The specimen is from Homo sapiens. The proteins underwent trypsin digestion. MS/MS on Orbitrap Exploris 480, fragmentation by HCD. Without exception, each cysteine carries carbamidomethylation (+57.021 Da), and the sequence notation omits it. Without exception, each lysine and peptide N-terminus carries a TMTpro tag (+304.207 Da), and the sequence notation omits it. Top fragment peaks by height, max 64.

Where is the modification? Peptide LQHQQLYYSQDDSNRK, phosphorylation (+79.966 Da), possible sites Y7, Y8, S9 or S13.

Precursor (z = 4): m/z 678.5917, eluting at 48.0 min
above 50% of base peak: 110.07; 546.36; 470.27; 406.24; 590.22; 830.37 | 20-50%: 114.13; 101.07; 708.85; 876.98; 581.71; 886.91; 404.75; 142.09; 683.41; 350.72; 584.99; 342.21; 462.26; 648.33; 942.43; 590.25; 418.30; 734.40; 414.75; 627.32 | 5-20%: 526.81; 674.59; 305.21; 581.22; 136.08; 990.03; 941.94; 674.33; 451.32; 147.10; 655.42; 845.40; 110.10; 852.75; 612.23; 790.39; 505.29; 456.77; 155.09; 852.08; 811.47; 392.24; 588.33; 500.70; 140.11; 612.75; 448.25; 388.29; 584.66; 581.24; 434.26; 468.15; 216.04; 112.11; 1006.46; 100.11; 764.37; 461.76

Modified at Y7: LQHQQLY[+79.9663]YSQDDSNRK. Take b7^2+ at 648.33 and y9^2+ at 708.85: this evidence fits Y7 and not Y8. Y7, not S9, is consistent with y8^2+ at 627.32, b7^2+ at 648.33 and y9^2+ at 708.85. The observation of y4^2+ at 404.75, y5^2+ at 462.26 and y9^2+ at 708.85 is consistent with Y7 and inconsistent with S13.

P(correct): 0.98
Matched peaks:
- 110.07: H immonium
- 546.36: b2
- 470.27: b5^2+
- 406.24: b4^2+
- 830.37: y10^2+
- 101.07: Q immonium
- 708.85: y9^2+
- 886.91: y11^2+
- 404.75: y4^2+
- 683.41: b3
- 342.21: b3^2+
- 462.26: y5^2+
- 648.33: b7^2+
- 942.43: y12-NH3^2+
- 418.30: b1
- 627.32: y8^2+
- 526.81: b6^2+
- 674.59: precursor-NH3^4+ isotope
- 305.21: whole tag
- 136.08: Y immonium
- 941.94: y12-H2O^2+
- 674.33: precursor-NH3^4+
- 451.32: y1
- 655.42: a3
- 811.47: b4
- 216.04: Y(ph) immonium
- 1006.46: y13-NH3^2+
- 764.37: b9-H2O^2+
- 461.76: b5-NH3^2+